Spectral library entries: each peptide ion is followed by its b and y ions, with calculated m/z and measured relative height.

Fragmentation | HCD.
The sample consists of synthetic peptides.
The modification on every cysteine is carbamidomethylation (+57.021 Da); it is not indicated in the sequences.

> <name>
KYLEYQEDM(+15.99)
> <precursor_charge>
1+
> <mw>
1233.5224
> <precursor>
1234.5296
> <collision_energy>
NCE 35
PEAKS
166.053 -> 79 <y1>
281.080 -> 100 <y2>
292.166 -> 57 <b2>
405.250 -> 83 <b3>
410.123 -> 42 <y3>
534.292 -> 100 <b4>
538.181 -> 36 <y4>
697.356 -> 80 <b5>
701.245 -> 29 <y5>
825.414 -> 37 <b6>
954.457 -> 21 <b7>
1069.484 -> 17 <b8>
END

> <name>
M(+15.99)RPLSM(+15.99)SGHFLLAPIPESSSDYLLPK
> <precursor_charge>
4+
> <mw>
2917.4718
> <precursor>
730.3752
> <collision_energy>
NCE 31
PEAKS
147.113 -> 6 <y1>
244.166 -> 45 <y2>
304.144 -> 2 <b2>
357.250 -> 7 <y3>
470.334 -> 2 <y4>
515.234 -> 16 <b9^2>
588.768 -> 44 <b10^2>
618.311 -> 46 <y11^2>
633.397 -> 5 <y5>
645.310 -> 65 <b11^2>
695.348 -> 1 <b19^3>
701.852 -> 70 <b12^2>
723.380 -> 4 <y13^2>
737.371 -> 100 <b13^2>
785.897 -> 10 <b14^2>
835.456 -> 7 <y7>
842.439 -> 17 <b15^2>
922.488 -> 6 <y8>
924.486 -> 1 <y25^3>
1009.520 -> 23 <y9>
1138.563 -> 9 <y10>
1143.548 -> 3 <b21^2>
1225.080 -> 1 <b22^2>
1235.615 -> 21 <y11>
1289.613 -> 2 <b11>
1473.734 -> 3 <b13>
END

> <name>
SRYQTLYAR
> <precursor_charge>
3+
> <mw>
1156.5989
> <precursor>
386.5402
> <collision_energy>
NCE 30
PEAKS
175.119 -> 37 <y1>
205.113 -> 2 <y3^2>
244.140 -> 11 <b2>
246.156 -> 31 <y2>
268.135 -> 1 <b4^2>
318.659 -> 2 <b5^2>
407.204 -> 8 <b3>
409.219 -> 100 <y3>
522.303 -> 20 <y4>
535.262 -> 20 <b4>
623.351 -> 8 <y5>
636.310 -> 19 <b5>
749.394 -> 1 <b6>
END

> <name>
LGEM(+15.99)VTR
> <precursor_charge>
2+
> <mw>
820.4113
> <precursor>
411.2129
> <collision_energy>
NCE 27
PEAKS
171.113 -> 16 <b2>
175.119 -> 7 <y1>
261.639 -> 3 <y4^2>
276.167 -> 15 <y2>
300.155 -> 6 <b3>
326.160 -> 4 <y5^2>
354.671 -> 5 <y6^2>
375.235 -> 19 <y3>
447.191 -> 3 <b4>
522.270 -> 22 <y4>
546.259 -> 1 <b5>
647.307 -> 1 <b6>
651.313 -> 23 <y5>
708.334 -> 100 <y6>
END